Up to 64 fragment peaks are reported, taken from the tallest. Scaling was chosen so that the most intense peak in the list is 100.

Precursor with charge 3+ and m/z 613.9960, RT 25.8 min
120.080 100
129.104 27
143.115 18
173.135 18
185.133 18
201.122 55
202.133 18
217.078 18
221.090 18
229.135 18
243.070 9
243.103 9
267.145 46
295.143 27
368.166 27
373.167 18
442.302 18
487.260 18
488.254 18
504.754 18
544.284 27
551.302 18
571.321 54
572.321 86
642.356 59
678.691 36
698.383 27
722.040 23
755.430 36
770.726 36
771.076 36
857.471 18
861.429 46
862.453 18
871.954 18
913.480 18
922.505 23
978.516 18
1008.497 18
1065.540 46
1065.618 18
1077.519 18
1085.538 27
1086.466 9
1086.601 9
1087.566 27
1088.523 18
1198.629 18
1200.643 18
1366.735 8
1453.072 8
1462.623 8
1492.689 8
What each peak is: 571.321 is y5 | 642.356 is y6 +A | 755.430 is y7 +L | 1085.538 is b12 | 1198.629 is b13 +L | 1366.735 is b15 +AP | 922.505 is y9-H2O | 143.115 is a2
Proposed peptide: LGIAC(cam)GALSGANLAPEVAR, 60%
Measured neutral mass: 1838.966 Da

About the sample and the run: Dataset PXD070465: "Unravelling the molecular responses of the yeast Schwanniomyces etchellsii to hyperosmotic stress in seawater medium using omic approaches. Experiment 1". Recorded for this sample: organism: Schwanniomyces etchellsii; strain: CECT 11406; material: yeast cells. Protease used: trypsin. Which instrument? TripleTOF 6600+.